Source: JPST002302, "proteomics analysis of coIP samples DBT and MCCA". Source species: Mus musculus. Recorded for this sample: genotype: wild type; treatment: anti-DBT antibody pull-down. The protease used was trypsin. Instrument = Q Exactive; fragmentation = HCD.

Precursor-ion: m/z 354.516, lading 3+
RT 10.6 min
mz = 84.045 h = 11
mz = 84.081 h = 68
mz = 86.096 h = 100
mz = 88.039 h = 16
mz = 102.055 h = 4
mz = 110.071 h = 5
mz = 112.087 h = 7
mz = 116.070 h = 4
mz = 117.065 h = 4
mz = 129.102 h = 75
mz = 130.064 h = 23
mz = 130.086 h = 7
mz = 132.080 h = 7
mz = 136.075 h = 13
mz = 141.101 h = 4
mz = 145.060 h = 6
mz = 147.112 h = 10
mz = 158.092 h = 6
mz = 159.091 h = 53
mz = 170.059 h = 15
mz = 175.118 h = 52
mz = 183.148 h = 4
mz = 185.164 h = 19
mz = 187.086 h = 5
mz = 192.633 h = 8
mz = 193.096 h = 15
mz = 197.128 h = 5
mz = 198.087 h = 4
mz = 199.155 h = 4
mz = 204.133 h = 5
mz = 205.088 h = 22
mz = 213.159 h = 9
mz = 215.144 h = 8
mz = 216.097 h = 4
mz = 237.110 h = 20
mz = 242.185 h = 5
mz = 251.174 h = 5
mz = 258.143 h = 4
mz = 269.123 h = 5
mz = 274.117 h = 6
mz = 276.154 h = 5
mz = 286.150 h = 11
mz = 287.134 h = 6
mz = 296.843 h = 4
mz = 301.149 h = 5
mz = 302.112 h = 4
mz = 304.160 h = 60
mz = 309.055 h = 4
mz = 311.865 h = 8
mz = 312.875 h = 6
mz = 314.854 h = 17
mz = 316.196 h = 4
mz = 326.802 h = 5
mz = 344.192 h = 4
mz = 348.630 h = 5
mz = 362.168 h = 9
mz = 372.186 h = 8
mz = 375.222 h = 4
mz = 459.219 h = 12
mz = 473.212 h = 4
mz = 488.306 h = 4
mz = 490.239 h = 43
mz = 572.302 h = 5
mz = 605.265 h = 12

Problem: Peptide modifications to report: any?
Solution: No, none.

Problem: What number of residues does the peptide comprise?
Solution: Residue count: 9.

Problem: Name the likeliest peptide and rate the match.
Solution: LKGSADWER
Est. probability: 0.95

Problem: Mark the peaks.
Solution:
175.118,y1
304.160,y2
490.239,y3
605.265,y4
242.185,b2
572.302,b6
158.092,y1-17
286.150,y2-18
287.134,y2-17
473.212,y3-17
237.110,y3-17^2
141.101,b3-18^2
117.065,GS-28 internal
145.060,GS internal
198.087,GSA-18 internal
216.097,GSA internal
274.117,DW-28 internal
302.112,DW internal
344.192,KGSA internal
84.045,immonium E-18
84.081,immonium K-17
86.096,immonium L/I
88.039,immonium D
102.055,immonium E
112.087,immonium R-17
159.091,immonium W

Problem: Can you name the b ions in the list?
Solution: b2 and b6.